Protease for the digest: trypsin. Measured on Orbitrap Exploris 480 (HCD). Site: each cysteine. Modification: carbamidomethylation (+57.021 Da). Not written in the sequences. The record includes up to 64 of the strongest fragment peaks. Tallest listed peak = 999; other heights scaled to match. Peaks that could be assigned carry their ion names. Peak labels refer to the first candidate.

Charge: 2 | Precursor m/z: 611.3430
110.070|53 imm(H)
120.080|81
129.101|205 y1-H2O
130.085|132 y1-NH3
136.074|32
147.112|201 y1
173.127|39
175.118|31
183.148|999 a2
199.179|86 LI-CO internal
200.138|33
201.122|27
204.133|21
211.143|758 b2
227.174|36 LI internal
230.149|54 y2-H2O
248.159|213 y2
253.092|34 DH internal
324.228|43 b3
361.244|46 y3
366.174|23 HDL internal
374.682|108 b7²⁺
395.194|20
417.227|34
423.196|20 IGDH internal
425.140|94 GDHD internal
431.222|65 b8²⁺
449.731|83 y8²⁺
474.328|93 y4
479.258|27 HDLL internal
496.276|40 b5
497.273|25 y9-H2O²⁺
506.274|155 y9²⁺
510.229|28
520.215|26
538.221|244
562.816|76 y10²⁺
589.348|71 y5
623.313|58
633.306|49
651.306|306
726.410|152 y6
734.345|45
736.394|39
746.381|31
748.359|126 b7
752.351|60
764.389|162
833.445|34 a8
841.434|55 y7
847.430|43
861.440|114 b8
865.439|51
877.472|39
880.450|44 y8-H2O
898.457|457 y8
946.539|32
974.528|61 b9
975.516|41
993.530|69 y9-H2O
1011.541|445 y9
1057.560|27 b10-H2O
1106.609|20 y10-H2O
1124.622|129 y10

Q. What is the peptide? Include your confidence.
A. PLIGDHDLLTK
Estimated confidence: 0.99
Other possibilities: none close

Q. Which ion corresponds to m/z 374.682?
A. The ion b7²⁺ gives the peak at m/z 374.682; it corresponds to the first 7 residues (PLIGDHD), charge 2+.

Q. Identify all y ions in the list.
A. y1, y2, y3, y4, y5, y6, y7, y8, y9 and y10.

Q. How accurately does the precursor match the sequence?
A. m/z calculated: 611.3455. Resulting error: -4.1 ppm.